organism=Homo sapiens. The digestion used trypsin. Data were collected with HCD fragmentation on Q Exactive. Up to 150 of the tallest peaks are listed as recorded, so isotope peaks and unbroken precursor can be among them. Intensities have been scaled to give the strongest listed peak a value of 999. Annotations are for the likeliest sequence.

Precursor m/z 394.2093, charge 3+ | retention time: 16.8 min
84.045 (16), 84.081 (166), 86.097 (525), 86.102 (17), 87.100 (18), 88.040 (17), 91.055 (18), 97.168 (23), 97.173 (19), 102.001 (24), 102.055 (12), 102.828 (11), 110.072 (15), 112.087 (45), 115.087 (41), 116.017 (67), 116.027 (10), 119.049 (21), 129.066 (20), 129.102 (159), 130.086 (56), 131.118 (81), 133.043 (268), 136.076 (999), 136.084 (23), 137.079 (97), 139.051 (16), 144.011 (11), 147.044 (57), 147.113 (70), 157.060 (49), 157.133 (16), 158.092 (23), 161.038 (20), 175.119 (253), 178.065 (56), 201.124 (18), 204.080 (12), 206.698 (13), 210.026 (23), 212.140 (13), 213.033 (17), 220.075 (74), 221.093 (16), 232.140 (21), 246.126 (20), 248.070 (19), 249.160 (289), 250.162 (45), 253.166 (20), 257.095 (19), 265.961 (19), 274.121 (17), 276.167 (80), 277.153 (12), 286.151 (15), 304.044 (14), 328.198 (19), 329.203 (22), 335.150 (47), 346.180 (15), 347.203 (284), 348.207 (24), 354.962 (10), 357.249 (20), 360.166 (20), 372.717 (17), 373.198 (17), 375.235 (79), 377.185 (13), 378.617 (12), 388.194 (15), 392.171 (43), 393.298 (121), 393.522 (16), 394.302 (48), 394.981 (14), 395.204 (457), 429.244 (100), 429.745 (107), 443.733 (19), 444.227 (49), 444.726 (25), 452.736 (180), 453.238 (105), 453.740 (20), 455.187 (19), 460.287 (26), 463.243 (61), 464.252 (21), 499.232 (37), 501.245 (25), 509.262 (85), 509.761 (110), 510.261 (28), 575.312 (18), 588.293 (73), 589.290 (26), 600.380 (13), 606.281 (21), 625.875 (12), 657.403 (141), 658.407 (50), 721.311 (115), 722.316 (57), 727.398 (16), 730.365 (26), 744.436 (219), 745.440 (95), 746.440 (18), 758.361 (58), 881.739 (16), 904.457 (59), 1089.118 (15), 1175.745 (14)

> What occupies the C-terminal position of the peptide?
K, lysine.

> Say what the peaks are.
147.113 y1, 357.249 y3, 600.380 y5, 657.403 y6, 329.203 y6^2, 744.436 y7, 372.717 y7^2, 904.457 y8, 452.736 y8^2, 277.153 b2, 129.102 y1-18, 130.086 y1-17, 727.398 y7-17, 443.733 y8-18^2, 444.227 y8-17^2, 249.160 a2, 220.075 internal C(cam)S-28, 246.126 internal LC(cam)-28, 248.070 internal C(cam)S, 274.121 internal LC(cam), 388.194 internal SGSR, 84.081 K-17 immonium, 86.097 L/I immonium, 112.087 R-17 immonium, 133.043 C(cam) immonium, 136.076 Y immonium, 87.100 L/I immonium M+1, 137.079 Y immonium M+1, 250.162 a2 M+1, 444.726 y8-17^2 M+1, 453.238 y8^2 M+1, 453.740 y8^2 M+2, 658.407 y6 M+1, 745.440 y7 M+1, 746.440 y7 M+2

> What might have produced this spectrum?
YLC(cam)SGSRPLK - 99%